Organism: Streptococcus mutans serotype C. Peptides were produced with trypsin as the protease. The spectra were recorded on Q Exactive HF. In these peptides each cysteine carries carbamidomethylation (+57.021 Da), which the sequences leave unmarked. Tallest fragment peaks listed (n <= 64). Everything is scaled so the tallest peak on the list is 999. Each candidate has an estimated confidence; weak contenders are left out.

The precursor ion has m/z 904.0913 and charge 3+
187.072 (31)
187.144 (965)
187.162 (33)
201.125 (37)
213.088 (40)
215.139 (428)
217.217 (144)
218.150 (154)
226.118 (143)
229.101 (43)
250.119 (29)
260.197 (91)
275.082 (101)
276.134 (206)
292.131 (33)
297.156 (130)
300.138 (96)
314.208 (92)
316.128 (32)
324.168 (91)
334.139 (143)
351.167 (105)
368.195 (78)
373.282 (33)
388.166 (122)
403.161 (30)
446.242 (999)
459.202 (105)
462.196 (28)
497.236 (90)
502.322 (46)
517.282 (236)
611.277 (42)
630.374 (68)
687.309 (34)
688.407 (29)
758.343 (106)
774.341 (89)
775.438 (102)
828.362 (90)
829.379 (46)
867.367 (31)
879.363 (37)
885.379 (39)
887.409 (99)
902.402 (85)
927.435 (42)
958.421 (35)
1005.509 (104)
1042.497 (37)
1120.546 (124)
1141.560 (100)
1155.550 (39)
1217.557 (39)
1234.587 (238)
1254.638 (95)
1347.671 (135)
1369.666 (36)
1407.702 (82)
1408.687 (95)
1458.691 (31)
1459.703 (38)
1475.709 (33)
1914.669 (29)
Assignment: AN[+0.9840]FQPQAAENYQLNDTESWEIIK (prob. 98%)
Modifications: deamidation on N2; Calculated monoisotopic mass: 2709.2558 Da; Precursor mass error: -1.4 ppm; Explained intensity: 39%; Bonds covered: 17 of 22; Protein match: Arginine--tRNA ligase (argS, A0AAX1K168); Protein positions: 465-487; Measured neutral mass: 2709.252 Da; Order not shown by the fragments: A1-N2, P5-Q6, N10-Y11, T16-E17, I22-K23
Annotated peaks:
187.072 (31) b2
187.144 (965) y3++
187.162 (33) ?
201.125 (37) ?
213.088 (40) ?
215.139 (428) ?
217.217 (144) ?
218.150 (154) ?
226.118 (143) ?
229.101 (43) ?
250.119 (29) ?
260.197 (91) y2
275.082 (101) ?
276.134 (206) ?
292.131 (33) ?
297.156 (130) internal PQA
300.138 (96) ?
314.208 (92) ?
316.128 (32) b3-H2O
324.168 (91) ?
334.139 (143) b3
351.167 (105) ?
368.195 (78) internal PQAA
373.282 (33) y3
388.166 (122) ?
403.161 (30) internal ESW
446.242 (999) ?
459.202 (105) ?
462.196 (28) b4
497.236 (90) internal PQAAE
502.322 (46) y4
517.282 (236) ?
611.277 (42) internal PQAAEN
630.374 (68) ?
687.309 (34) b6
688.407 (29) y5
758.343 (106) b7
774.341 (89) ?
775.438 (102) y6
828.362 (90) ?
829.379 (46) b8
867.367 (31) ?
879.363 (37) ?
885.379 (39) ?
887.409 (99) ?
902.402 (85) ?
927.435 (42) ?
958.421 (35) b9
1005.509 (104) y8
1042.497 (37) ?
1120.546 (124) y9
1141.560 (100) ?
1155.550 (39) ?
1217.557 (39) y10-NH3
1234.587 (238) y10
1254.638 (95) ?
1347.671 (135) y11
1369.666 (36) ?
1407.702 (82) ?
1408.687 (95) ?
1458.691 (31) ?
1459.703 (38) ?
1475.709 (33) y12
1914.669 (29) ?